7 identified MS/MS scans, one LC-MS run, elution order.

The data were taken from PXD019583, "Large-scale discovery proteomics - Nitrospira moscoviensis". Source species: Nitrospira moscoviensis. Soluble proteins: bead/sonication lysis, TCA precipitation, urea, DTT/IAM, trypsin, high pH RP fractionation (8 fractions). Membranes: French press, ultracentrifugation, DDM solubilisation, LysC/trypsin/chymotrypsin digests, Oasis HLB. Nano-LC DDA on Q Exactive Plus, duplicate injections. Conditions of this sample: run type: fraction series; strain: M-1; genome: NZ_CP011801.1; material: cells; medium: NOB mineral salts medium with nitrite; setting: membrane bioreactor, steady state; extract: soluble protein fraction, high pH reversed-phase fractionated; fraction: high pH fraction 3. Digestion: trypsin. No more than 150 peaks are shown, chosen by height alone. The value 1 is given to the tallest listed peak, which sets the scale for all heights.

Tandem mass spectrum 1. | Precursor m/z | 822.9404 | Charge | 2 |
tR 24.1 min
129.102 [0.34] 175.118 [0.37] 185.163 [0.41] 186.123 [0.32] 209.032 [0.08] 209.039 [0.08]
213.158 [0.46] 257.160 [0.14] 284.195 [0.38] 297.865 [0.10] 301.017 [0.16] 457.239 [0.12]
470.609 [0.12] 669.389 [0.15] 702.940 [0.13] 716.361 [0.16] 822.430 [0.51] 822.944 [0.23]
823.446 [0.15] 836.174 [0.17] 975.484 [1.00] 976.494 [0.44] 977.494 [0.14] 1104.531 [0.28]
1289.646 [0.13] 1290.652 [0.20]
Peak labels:
175.118: y1 +R
975.484: y8
1104.531: y9 +E
1289.646: y11 +GK
716.361: y13 2+ +AA
213.158: b2 +LV
284.195: b3 +A
669.389: b7
185.163: a2
186.123: internal GK
257.160: internal AGK
976.494: y8 iso1
977.494: y8 iso2
1290.652: y11 iso1
Match: LVAAGKEPMLSKEDR isolated at M+1 (prob. 90%)
Residues whose order the peaks leave open: L1-V2, G5-K6, P8-D14

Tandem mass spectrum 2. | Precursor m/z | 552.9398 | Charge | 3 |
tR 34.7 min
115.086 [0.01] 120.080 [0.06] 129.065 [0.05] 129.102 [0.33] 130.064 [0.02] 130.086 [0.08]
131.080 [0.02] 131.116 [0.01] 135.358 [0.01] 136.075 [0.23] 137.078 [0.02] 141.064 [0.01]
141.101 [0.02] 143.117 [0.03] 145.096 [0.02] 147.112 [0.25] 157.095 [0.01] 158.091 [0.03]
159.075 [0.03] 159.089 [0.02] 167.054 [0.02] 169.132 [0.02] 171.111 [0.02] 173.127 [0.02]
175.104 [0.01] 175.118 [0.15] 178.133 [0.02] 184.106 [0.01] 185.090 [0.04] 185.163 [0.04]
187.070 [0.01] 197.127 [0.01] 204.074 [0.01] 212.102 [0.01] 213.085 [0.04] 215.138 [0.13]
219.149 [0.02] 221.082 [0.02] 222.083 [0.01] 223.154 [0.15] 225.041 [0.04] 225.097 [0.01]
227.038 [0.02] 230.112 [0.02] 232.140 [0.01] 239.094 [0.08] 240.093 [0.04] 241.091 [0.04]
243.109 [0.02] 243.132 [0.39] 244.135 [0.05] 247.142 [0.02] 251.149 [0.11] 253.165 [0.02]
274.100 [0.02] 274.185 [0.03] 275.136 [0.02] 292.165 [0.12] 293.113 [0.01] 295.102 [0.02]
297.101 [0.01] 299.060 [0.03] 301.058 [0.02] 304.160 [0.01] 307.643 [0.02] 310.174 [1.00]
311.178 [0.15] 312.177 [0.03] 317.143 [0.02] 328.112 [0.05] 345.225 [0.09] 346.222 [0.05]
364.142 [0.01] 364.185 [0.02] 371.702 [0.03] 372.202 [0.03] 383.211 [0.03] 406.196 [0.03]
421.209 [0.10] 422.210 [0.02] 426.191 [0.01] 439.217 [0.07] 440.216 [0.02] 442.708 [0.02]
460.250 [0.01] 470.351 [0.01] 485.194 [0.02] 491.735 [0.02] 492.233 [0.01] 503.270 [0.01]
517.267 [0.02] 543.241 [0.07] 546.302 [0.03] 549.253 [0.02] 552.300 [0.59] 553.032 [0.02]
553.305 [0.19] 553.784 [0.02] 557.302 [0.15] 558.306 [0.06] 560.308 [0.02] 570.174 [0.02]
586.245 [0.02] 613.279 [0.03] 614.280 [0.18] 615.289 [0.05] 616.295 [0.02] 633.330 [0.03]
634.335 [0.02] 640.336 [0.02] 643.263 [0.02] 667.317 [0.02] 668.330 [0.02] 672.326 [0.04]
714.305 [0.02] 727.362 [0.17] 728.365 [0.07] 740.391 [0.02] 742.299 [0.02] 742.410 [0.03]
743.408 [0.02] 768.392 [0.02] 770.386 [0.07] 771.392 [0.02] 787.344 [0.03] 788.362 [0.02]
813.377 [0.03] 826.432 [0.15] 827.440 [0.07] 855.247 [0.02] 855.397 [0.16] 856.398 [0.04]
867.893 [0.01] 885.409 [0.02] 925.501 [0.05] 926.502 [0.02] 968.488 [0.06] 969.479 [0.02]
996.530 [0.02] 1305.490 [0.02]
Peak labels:
175.118: y1 +R
232.140: y2 +G
345.225: y3 +L
460.250: y4 +D
557.302: y5 +P
672.326: y6 +D
787.344: y7 +D
442.708: y8 2+ +P
546.302: b4
633.330: b5 +S
770.386: b6 +H
491.735: b8 2+ +PD
549.253: b9 2+ +D
158.091: y1-NH3
253.165: b2-NH3
120.080: imm. F
492.233: b8 2+ iso1
558.306: y5 iso1
634.335: b5 iso1
771.392: b6 iso1
Match: IRFESHPDDPDLGR isolated at M+3 (prob. 90%)
Residues whose order the peaks leave open: I1-E4

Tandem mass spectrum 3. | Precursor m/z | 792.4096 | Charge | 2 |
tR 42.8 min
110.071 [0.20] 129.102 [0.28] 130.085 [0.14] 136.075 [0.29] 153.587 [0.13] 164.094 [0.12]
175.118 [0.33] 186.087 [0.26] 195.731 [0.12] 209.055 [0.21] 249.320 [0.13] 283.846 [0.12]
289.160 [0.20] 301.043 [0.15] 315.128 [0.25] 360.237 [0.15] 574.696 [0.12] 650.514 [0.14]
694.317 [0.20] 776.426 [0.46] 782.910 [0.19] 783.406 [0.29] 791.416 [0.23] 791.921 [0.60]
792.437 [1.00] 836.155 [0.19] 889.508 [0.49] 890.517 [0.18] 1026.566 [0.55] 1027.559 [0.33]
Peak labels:
175.118: y1 +R
776.426: y7
889.508: y8 +L
1026.566: y9 +H
694.317: b6
782.910: prec-H2O 2+
783.406: prec-NH3 2+
315.128: internal GEQ
110.071: imm. H
890.517: y8 iso1
Match: EGEQLHLTVNSVTR isolated at M+1 (prob. 85%); else none of these (prob. 15%)
Residues whose order the peaks leave open: E1-L5, T8-T13

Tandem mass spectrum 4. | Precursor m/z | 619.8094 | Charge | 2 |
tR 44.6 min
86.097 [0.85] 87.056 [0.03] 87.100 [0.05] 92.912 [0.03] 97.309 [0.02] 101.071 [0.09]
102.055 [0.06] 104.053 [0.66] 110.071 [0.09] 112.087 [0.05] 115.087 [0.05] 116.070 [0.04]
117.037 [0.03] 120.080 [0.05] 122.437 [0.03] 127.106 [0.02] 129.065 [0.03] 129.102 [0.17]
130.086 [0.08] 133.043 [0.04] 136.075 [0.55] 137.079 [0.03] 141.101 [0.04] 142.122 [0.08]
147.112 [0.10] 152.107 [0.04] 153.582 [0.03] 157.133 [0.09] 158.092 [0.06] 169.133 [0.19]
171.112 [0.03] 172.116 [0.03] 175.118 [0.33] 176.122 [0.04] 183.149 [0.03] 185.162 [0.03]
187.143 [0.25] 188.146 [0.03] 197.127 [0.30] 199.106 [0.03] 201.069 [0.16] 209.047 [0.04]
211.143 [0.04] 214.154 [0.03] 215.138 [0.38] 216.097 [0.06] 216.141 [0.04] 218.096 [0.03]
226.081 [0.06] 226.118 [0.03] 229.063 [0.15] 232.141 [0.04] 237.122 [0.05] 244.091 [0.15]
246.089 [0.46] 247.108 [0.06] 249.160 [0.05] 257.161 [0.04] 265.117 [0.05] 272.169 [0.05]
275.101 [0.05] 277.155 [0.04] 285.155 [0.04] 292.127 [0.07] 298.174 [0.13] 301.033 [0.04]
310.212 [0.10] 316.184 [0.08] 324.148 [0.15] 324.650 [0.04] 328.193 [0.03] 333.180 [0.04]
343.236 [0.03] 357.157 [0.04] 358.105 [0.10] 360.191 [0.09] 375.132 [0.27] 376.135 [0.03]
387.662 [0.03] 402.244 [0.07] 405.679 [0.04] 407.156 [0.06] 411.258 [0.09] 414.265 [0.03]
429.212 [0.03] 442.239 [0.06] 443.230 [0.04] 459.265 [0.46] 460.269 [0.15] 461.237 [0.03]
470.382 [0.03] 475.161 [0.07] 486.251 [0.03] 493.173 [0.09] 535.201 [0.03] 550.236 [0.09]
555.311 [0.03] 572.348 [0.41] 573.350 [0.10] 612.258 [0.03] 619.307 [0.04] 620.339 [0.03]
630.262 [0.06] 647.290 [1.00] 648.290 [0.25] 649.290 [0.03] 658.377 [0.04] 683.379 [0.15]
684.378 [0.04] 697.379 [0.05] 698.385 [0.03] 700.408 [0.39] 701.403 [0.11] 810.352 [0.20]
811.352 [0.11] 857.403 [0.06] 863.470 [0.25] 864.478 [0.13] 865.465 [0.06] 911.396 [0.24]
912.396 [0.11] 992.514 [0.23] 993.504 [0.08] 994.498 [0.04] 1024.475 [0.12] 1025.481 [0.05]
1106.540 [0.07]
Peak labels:
175.118: y1 +R
402.244: y4 +GGL
459.265: y5 +G
572.348: y6 +I
700.408: y7 +Q
863.470: y8 +Y
992.514: y9 +E
246.089: b2 +MN
375.132: b3 +E
158.092: y1-NH3
328.193: y3-NH3
442.239: y5-NH3
683.379: y7-NH3
229.063: b2-NH3
358.105: b3-NH3
218.096: a2
171.112: internal IG
216.097: internal NE-CO
226.081: internal NE-H2O
244.091: internal NE
285.155: internal IGGG
292.127: internal YQ
407.156: internal NEY
86.097: imm. L/I
87.056: imm. N
101.071: imm. Q
102.055: imm. E
104.053: imm. M
112.087: imm. R-NH3
136.075: imm. Y
87.100: imm. L/I iso1
137.079: imm. Y iso1
176.122: y1 iso1
376.135: b3 iso1
460.269: y5 iso1
573.350: y6 iso1
684.378: y7-NH3 iso1
864.478: y8 iso1
Match: MNEYQIGGGLR isolated at M+1 (prob. 90%)
Residues whose order the peaks leave open: M1-N2, G8-L10

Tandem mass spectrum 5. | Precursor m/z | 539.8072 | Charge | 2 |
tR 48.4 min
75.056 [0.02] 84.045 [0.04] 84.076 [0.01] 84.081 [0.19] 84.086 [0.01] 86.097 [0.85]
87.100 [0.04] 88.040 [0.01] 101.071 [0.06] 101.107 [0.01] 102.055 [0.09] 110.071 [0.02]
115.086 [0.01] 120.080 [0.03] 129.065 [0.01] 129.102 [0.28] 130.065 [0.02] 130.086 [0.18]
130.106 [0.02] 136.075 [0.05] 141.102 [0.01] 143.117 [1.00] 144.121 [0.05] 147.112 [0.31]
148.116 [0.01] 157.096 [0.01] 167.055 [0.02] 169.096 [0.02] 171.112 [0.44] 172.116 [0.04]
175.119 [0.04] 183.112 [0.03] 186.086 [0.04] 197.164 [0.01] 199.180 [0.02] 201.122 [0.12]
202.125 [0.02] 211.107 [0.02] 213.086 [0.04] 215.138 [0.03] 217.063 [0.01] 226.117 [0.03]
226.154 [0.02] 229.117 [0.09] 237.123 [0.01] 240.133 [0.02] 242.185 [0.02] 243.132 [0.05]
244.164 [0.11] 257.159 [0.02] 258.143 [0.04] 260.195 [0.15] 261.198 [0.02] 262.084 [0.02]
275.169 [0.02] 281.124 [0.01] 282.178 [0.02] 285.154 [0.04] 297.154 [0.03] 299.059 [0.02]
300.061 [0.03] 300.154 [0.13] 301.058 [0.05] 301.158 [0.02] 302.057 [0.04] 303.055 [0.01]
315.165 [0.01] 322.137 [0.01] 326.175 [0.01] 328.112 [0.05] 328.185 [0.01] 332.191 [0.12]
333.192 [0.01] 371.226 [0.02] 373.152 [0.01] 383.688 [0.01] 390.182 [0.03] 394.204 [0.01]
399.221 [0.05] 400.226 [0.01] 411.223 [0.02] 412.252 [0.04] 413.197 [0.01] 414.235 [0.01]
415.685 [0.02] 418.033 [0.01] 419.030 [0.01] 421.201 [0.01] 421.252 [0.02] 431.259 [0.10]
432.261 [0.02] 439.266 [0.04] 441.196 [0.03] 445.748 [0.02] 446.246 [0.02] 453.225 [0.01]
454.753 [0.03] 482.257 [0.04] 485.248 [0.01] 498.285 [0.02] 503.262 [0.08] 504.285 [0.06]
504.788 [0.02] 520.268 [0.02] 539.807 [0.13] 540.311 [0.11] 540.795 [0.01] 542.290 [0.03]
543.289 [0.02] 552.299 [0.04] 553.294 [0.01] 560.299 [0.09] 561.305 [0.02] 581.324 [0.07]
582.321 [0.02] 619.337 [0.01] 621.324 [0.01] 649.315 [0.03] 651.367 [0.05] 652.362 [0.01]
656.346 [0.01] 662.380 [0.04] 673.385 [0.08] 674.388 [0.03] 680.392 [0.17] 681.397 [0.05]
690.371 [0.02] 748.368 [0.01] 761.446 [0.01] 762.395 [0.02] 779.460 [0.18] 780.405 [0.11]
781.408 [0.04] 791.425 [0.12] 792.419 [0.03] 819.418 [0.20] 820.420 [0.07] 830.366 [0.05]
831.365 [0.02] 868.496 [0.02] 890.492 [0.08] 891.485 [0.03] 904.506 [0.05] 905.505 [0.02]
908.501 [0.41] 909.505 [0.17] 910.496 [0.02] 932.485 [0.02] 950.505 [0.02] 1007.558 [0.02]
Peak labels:
147.112: y1 +K
260.195: y2 +L
411.223: y3 +E[Cation:Na]
482.257: y4 +A
581.324: y5 +V
680.392: y6 +V
779.460: y7 +V
908.501: y8 +E
454.753: y8 2+
504.285: y9 2+ +V
171.112: b2 +AV
300.154: b3 +E
399.221: b4 +V
498.285: b5 +V
819.418: b8 +VAE[Cation:Na]
129.102: y1-H2O
130.086: y1-NH3
242.185: y2-H2O
662.380: y6-H2O
761.446: y7-H2O
890.492: y8-H2O
445.748: y8-H2O 2+
143.117: a2
371.226: a4
791.425: a8
539.807: prec 2+
201.122: internal VE-CO
211.107: internal VE-H2O
229.117: internal VE
322.137: internal VAE[Cation:Na]
328.185: internal VEV
421.201: internal VVAE[Cation:Na]
84.045: imm. E-H2O
84.081: imm. K-NH3
86.097: imm. L/I
101.107: imm. K
102.055: imm. E
87.100: imm. L/I iso1
130.106: y1-H2O iso1
144.121: a2 iso1
148.116: y1 iso1
172.116: b2 iso1
202.125: internal VE-CO iso1
261.198: y2 iso1
301.158: b3 iso1
400.226: b4 iso1
446.246: y8-H2O 2+ iso1
504.788: y9 2+ iso1
540.311: prec 2+ iso1
681.397: y6 iso1
820.420: b8 iso1
909.505: y8 iso1
Match: AVEVVVAELK and a sodium ion in place of a proton (+21.982 Da), position not fixed by the fragments (prob. 90%)

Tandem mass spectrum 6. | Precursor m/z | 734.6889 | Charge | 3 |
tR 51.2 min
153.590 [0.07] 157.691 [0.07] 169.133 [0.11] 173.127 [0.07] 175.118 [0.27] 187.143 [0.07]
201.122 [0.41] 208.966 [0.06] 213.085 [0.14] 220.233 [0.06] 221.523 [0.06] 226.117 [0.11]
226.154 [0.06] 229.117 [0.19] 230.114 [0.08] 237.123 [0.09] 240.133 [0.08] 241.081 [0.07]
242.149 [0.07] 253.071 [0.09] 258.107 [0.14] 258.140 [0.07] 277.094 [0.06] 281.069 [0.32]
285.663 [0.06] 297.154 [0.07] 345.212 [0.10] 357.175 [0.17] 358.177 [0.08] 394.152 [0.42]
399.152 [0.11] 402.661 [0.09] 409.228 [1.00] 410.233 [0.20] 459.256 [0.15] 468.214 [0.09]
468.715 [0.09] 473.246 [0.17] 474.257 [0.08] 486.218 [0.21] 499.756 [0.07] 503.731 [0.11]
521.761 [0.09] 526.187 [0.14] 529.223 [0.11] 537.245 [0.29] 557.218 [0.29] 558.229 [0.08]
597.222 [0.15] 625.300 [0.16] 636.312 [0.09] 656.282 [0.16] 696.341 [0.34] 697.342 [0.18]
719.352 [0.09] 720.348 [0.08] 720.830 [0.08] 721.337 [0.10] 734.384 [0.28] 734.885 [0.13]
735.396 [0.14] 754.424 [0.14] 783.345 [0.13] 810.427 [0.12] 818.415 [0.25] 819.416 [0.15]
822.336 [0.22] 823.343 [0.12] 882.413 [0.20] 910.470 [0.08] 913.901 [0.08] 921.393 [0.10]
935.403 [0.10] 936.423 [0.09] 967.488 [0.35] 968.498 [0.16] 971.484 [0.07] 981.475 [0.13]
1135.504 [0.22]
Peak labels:
175.118: y1 +R
409.228: y3 +PH
625.300: y5 +TD
696.341: y6 +A
910.470: y8 +TL
967.488: y9 +G
526.187: b5
597.222: b6 +A
822.336: b8 +PQ
935.403: b9 +L
468.214: b9 2+
503.731: b10 2+ +A
1135.504: b11 +E
402.661: b8-H2O 2+
936.423: b19-H2O 2+
297.154: internal APQ
357.175: internal AEVG
358.177: internal AEVG iso1
410.233: y3 iso1
468.715: b9 2+ iso1
697.342: y6 iso1
823.343: b8 iso1
968.498: y9 iso1
Match: DESGHAPQLAEVGTLATDPHR isolated at M+1 (prob. 99%)
Residues whose order the peaks leave open: D1-H5, P7-Q8, T14-L15, T17-D18, P19-H20

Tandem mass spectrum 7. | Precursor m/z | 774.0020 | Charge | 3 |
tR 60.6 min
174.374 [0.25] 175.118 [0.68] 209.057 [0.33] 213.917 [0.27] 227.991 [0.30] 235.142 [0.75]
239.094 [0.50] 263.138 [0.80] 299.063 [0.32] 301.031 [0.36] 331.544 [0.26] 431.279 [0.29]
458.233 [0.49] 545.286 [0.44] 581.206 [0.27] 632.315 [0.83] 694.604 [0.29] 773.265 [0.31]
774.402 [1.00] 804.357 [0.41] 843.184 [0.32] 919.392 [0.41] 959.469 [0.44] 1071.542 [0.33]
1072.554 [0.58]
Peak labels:
175.118: y1 +R
545.286: y5
632.315: y6 +S
804.357: y8 +GD
919.392: y9 +D
263.138: b2 +YV
235.142: a2
Match: YVLVDGQGNYGSM[Oxidation]DGDSPAAMR isolated at M+1 (prob. 85%); else none of these (prob. 15%)
Residues whose order the peaks leave open: Y1-V2, L3-M13, G15-D16, P18-M21